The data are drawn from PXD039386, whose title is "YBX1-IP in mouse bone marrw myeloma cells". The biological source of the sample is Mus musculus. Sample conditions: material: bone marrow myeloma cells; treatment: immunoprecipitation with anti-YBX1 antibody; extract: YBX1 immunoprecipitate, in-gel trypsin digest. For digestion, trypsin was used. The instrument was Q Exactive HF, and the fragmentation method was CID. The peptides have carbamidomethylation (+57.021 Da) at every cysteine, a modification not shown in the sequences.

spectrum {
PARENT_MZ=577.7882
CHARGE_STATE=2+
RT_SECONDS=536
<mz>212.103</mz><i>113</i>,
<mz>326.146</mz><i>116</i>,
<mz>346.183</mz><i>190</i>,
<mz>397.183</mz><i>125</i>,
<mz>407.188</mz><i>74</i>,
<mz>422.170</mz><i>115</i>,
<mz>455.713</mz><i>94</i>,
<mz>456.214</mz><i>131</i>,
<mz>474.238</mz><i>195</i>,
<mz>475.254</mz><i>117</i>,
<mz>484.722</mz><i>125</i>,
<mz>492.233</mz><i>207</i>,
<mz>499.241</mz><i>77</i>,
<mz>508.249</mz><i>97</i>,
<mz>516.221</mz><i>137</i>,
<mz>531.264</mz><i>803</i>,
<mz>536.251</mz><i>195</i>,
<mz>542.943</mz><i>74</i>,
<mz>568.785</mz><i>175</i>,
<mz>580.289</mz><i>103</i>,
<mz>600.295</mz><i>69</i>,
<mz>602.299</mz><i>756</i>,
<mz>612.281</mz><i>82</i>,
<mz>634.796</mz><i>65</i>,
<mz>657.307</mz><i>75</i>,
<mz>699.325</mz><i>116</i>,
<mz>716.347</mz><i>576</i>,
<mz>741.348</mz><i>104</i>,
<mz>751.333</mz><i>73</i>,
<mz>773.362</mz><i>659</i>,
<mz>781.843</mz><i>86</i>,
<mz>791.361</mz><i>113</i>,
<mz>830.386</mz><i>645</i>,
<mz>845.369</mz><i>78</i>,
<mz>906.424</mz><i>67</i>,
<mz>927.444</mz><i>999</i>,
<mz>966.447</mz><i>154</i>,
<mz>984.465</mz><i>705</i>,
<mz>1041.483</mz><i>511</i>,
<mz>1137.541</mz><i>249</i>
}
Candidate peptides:
* LGGPGGNAGGAGGGR (high, 99%)
Chemical formula: C45H75N19O17
Monoisotopic mass: 1153.5588 Da
Error: +2.6 ppm
Cleavages seen: 10 of 14
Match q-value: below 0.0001
Species: Mus musculus
Measured neutral mass: 1153.562 Da
Identified fragments: 346.18 y(4); 474.24 y(6); 531.26 y(7); 602.30 y(8); 716.35 y(9); 773.36 y(10); 830.39 y(11); 927.44 y(12); 984.47 y(13); 1041.48 y(14); 699.33 y(9)-NH3; 407.19 y(11)-NH3²⁺; 455.71 y(12)-NH3²⁺; 536.25 b(7)-NH3; 568.79 precursor-H2O²⁺; 212.10 internal GGP; 326.15 internal PGGN; 397.18 internal PGGNA